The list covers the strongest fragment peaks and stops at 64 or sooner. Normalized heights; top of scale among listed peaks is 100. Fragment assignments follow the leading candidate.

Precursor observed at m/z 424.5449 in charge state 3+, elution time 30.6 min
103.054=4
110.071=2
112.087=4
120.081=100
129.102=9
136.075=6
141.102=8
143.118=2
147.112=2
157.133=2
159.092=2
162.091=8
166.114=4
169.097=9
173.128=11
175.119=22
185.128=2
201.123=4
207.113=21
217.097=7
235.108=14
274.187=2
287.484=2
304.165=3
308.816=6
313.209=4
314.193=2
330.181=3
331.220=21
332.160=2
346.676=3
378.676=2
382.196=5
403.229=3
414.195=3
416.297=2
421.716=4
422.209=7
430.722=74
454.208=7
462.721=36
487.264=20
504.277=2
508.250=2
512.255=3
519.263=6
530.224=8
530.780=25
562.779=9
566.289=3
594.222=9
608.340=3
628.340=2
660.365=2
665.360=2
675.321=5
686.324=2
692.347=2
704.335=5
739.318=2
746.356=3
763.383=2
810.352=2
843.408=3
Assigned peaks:
112.087 → immonium R-NH3
120.081 → immonium F
136.075 → immonium Y
141.102 → internal PA-CO
166.114 → y2^2
169.097 → internal PA
173.128 → internal SL-CO
175.119 → y1
201.123 → internal SL
207.113 → a2
217.097 → b2-H2O
235.108 → b2
308.816 → y7^3
313.209 → y2-H2O
314.193 → y2-NH3
330.181 → b3-H2O
331.220 → y2
332.160 → internal PAY
346.676 → y5-CH4SO^2
378.676 → y5^2
382.196 → y6-CH4SO^2
414.195 → y6^2
430.722 → y7-CH4SO^2
454.208 → y7-NH3^2
462.721 → y7^2
487.264 → y8-CH4SO^2
519.263 → y8^2
530.780 → y9-CH4SO^2
562.779 → y9^2
594.222 → internal PAYM(ox)D
692.347 → y5-CH4SO
739.318 → y5-NH3
763.383 → y6-CH4SO
810.352 → y6-NH3
Best match: FSLPAYM(ox)DRR (0.99)
Mods: oxidation on M7
Formula: C56H86N16O16S
Precursor error: +0.0 ppm
Cleavages seen: 7 of 9
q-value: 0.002
Protein match: Cytochrome c oxidase subunit 4 isoform 1, mitochondrial (COX4I1, P13073)
Residues: 33-42
Measured neutral mass: 1270.613 Da

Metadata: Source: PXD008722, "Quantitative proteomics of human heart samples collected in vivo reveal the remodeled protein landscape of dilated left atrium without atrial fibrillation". Sample from Homo sapiens. Digestion was done with trypsin. The measurements used Q Exactive as the mass spectrometer and HCD for fragmentation.